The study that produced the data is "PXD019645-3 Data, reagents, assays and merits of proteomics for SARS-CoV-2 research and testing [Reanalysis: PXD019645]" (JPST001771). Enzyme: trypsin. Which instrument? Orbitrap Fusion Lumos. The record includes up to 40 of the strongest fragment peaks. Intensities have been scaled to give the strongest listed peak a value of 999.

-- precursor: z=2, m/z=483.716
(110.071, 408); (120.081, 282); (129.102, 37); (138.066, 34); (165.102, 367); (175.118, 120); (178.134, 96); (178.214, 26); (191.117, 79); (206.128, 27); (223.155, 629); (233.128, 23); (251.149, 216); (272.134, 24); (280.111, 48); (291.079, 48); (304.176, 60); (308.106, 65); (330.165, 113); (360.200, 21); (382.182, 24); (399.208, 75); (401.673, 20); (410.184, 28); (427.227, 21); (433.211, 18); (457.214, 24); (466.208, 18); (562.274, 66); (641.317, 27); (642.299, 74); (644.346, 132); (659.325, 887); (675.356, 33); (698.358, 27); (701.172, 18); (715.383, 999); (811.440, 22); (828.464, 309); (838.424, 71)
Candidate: FC[Carbamidomethyl]PYSHR (98%)
Modifications: carbamidomethylation on C2
Chemical formula: C43H59N13O11S
Calculated mass: 965.4178 Da
Explained intensity: 40%
Measured neutral mass: 965.417 Da
Order not shown by the fragments: S5-H6
Assigned peaks: imm. H = 110.07 | imm. F = 120.08 | y1 = 175.12 | a2 = 280.11 | b2 = 308.11 | y5++ = 330.17 | y3-NH3 = 382.18 | y3 = 399.21 | y6-NH3++ = 401.67 | y6++ = 410.18 | y4 = 562.27 | y5-H2O = 641.32 | y5-NH3 = 642.30 | y5 = 659.33